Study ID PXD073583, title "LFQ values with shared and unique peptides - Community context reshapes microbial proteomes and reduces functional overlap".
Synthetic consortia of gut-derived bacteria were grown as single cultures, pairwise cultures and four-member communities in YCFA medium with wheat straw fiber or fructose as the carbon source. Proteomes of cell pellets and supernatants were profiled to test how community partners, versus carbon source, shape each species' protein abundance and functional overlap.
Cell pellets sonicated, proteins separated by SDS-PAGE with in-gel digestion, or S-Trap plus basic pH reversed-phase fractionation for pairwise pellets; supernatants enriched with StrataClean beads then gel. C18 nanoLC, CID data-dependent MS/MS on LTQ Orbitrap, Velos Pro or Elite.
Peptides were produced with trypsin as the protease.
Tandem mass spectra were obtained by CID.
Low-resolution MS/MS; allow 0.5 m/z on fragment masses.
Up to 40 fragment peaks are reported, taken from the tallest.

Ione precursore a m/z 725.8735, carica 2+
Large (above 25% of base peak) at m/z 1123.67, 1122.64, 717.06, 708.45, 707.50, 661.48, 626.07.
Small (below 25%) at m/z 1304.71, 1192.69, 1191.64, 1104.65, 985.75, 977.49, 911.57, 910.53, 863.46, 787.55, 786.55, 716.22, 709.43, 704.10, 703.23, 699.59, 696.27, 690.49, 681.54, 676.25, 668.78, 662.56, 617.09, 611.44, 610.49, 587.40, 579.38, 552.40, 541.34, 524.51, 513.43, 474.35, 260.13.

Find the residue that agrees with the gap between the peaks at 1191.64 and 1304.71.
Taking the difference yields 113.07, in agreement with leucine or isoleucine (L/I), residue mass 113.08.

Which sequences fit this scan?
- VTKPDGTYDVDLK (secure)

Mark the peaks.
m/z 260.13: y(2)
m/z 474.35: y(4)
m/z 524.51: b(5)-NH3
m/z 541.34: b(5)
m/z 626.07: y(11)^2+
m/z 681.54: b(7)-H2O
m/z 699.59: b(7)
m/z 717.06: precursor-H2O^2+
m/z 910.53: y(8)
m/z 911.57: y(8) isotope
m/z 977.49: b(9)
m/z 1104.65: y(10)-H2O
m/z 1122.64: y(10)
m/z 1123.67: y(10) isotope
m/z 1191.64: b(11)
m/z 1192.69: b(11) isotope
m/z 1304.71: b(12)